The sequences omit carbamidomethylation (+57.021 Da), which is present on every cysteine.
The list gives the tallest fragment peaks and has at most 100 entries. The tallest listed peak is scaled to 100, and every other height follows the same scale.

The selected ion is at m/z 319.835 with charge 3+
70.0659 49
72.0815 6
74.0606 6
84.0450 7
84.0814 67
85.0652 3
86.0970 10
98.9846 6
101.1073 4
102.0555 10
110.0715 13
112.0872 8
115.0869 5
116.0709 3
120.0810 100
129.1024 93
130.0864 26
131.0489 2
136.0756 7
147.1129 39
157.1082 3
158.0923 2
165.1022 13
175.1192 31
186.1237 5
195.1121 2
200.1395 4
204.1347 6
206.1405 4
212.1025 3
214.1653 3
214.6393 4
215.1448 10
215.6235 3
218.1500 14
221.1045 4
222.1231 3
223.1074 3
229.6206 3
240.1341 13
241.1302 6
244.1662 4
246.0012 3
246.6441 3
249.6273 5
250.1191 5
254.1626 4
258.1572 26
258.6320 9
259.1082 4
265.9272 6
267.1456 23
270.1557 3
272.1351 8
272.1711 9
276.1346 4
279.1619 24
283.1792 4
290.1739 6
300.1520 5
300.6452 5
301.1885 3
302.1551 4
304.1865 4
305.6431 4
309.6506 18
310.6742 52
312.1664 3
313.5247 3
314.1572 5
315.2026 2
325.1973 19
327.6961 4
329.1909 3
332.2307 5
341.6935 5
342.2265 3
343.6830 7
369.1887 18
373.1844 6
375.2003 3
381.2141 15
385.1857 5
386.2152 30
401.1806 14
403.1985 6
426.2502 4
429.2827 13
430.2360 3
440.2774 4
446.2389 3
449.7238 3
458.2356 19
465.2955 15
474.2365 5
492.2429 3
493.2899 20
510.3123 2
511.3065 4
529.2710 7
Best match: RDEERPR (fairly confident)
Mods: none
Theoretical neutral mass: 956.4788 Da
Share of listed intensity explained: 17%
From protein: Eukaryotic translation initiation factor 3 subunit A (EIF3A, Q14152)
Position in protein: 932-938
Protein's organism: Homo sapiens
Labelled peaks: 70.0659 is immonium P; 84.0450 is immonium E-H2O; 102.0555 is immonium E; 112.0872 is immonium R-NH3; 157.1082 is y1-H2O; 158.0923 is y1-NH3; 175.1192 is y1; 214.6393 is y3²⁺; 254.1626 is y2-H2O; 270.1557 is y4-H2O²⁺; 272.1351 is b2; 272.1711 is y2; 279.1619 is y4²⁺; 314.1572 is precursor-NH3³⁺; 343.6830 is y5²⁺; 373.1844 is a3; 401.1806 is b3

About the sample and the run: The sample was obtained from Homo sapiens. The protein sample was treated with trypsin for digestion. The spectra come from Q Exactive HF, and fragmentation was by HCD.